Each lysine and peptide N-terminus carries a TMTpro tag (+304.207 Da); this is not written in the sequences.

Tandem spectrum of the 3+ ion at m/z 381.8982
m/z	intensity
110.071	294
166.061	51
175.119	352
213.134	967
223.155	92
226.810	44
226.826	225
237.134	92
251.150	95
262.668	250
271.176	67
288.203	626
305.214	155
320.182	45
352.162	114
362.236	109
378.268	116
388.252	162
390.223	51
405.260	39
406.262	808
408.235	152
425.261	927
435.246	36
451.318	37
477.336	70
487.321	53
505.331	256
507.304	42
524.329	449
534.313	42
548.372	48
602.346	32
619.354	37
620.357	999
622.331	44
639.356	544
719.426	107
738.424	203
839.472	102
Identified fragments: 110.071 imm H, 175.119 y1, 213.134 y3^2+, 223.155 internal HI-CO, 237.134 internal VH, 251.150 internal HI, 262.668 y4^2+, 271.176 y2-NH3, 288.203 y2, 305.214 whole tag, 320.182 y5^2+, 352.162 internal DVH, 378.268 a1, 406.262 b1, 408.235 y3-NH3, 425.261 y3, 477.336 a2, 487.321 b2-H2O, 505.331 b2, 507.304 y4-NH3, 524.329 y4, 602.346 b3-H2O, 620.357 b3, 622.331 y5-NH3, 639.356 y5, 719.426 b4, 738.424 y6
Peptide call: TVDVHIR, 99%
Calculated monoisotopic mass: 1142.6732 Da
Bond coverage: 6 of 6
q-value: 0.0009
Precursor neutral mass: 1142.673 Da

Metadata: Proteins were subjected to digestion with trypsin. Instrument for these spectra: Orbitrap Fusion Lumos.